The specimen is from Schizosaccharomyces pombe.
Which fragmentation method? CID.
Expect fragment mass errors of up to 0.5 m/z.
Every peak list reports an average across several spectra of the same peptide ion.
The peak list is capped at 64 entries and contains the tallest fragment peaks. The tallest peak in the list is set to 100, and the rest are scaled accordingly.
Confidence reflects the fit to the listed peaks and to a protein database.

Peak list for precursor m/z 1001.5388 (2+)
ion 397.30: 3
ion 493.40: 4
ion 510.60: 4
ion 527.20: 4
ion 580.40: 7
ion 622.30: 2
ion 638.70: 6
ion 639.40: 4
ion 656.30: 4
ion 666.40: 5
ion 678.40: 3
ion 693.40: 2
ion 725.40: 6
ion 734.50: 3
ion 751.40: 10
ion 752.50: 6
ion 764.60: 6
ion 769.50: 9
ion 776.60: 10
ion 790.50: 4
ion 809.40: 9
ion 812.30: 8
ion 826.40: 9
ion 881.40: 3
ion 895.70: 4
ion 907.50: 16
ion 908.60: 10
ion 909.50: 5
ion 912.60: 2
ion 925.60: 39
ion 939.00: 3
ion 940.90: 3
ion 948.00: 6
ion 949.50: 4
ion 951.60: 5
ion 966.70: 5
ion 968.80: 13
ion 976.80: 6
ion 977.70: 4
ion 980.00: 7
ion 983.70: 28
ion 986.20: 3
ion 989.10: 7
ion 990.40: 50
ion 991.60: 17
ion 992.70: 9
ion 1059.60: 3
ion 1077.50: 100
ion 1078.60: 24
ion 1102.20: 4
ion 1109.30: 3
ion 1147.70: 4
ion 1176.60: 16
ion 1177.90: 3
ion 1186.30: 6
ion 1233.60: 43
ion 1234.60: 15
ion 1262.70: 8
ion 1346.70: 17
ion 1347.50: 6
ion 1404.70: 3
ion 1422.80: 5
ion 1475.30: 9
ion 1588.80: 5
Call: QLTALELGVSPEALSSATSK (confidence 99%)
Calculated monoisotopic mass: 2001.0630 Da
Share of listed intensity explained: 65%
Cleavages seen: 10 of 19
From protein: Large subunit GTPase 1 (lsg1, Q10190)
Protein's organism: Schizosaccharomyces pombe
Residues the ladder does not order: Q1-A4, P11-A13, S16-K20
Identified fragments: 397.30: b(4)-NH3, 493.40: y(5), 527.20: b(5), 580.40: y(6), 639.40: b(6)-NH3, 656.30: b(6), 693.40: y(7), 751.40: b(7)-H2O, 769.50: b(7), 809.40: b(8)-NH3, 826.40: b(8), 907.50: b(9)-H2O, 925.60: b(9), 990.40: y(10), 991.60: y(10)+i, 1059.60: y(11)-H2O, 1077.50: y(11), 1078.60: y(11)+i, 1176.60: y(12), 1233.60: y(13), 1234.60: y(13)+i, 1346.70: y(14), 1347.50: y(14)+i, 1404.70: b(14)-H2O, 1422.80: b(14), 1588.80: y(16)